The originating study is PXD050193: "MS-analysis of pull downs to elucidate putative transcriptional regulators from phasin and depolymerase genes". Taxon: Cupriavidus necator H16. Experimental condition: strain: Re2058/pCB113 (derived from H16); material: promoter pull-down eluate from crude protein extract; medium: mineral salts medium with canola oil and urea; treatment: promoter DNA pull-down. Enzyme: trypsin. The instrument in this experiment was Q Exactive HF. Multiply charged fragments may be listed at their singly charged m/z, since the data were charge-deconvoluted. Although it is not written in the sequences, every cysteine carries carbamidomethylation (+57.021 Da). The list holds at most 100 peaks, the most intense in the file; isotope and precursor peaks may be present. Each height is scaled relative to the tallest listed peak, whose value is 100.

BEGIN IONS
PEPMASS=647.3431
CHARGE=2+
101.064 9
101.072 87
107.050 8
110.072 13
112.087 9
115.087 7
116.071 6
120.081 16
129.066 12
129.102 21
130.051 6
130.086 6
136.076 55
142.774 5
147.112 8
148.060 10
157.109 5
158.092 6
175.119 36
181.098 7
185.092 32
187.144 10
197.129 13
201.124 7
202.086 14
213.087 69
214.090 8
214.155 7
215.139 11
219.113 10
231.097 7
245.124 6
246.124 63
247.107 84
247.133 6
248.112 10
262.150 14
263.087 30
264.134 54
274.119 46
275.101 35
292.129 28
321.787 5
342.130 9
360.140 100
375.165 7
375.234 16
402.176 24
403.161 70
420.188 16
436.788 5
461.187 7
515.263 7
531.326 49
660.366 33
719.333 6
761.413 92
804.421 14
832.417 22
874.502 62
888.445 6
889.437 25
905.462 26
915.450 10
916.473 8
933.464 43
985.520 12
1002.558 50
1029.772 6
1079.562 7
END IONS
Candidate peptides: {"QYQLTEGVISR": "near certain"}
Mods: none; Monoisotopic mass: 1292.6725 Da; Precursor error: -0.6 ppm; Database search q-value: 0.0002; Species: Cupriavidus necator; Measured neutral mass: 1292.672 Da
Peaks accounted for: y1 +R at 175.12; y2 +S at 262.15; y3 +I at 375.23; y5 +GV at 531.33; y6 +E at 660.37; y7 +T at 761.41; y8 +L at 874.50; y9 +Q at 1002.56; b2 +QY at 292.13; b3 +Q at 420.19; y1-H2O at 157.11; y1-NH3 at 158.09; y2-NH3 at 245.12; b2-H2O at 274.12; b2-NH3 at 275.10; b3-H2O at 402.18; b3-NH3 at 403.16; b4-H2O at 515.26; a1 at 101.07; a2 at 264.13; internal LT-CO at 187.14; internal LT-H2O at 197.13; internal IS at 201.12; internal TE-H2O at 213.09; internal LT at 215.14; internal TE at 231.10; imm. R-NH3 at 112.09; imm. Y at 136.08; internal TE-H2O isotope at 214.09